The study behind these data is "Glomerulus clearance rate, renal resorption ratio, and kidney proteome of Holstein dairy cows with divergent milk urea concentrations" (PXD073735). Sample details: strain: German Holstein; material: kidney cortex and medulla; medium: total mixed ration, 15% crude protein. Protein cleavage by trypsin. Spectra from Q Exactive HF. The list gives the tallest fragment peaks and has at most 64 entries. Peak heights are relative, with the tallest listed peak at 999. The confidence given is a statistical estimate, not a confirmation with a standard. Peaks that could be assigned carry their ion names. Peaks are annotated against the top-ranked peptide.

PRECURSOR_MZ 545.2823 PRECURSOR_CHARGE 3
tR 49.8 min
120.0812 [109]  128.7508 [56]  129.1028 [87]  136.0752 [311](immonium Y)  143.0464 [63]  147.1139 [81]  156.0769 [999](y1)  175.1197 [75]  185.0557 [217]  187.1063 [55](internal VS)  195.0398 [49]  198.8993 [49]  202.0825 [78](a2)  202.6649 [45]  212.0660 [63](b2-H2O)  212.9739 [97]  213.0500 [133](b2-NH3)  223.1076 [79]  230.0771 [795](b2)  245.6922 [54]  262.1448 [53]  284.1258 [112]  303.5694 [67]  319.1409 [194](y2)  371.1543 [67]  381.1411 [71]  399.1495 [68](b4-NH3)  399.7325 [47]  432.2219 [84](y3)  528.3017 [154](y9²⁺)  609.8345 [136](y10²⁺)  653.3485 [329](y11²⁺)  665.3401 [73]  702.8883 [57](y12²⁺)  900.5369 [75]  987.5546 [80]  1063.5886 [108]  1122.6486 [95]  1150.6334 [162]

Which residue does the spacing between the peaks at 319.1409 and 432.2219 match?
The residue mass of leucine or isoleucine (L/I) is 113.0841, which matches the gap of 113.0810.

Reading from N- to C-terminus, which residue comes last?
The residue is histidine (H).

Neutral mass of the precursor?
Take the m/z, subtract 1.00728, multiply what remains by 3, and you get 1632.825 Da.

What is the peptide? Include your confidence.
DNVSYTGRPLVLYH
Confidence in the match: 99%

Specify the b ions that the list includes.
b2.

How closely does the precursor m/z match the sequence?
The calculated m/z equals 545.2826; accordingly, the error equals -0.6 ppm.

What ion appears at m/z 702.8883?
m/z 702.8883, ion y12²⁺, the last 12 residues (VSYTGRPLVLYH), charge 2+.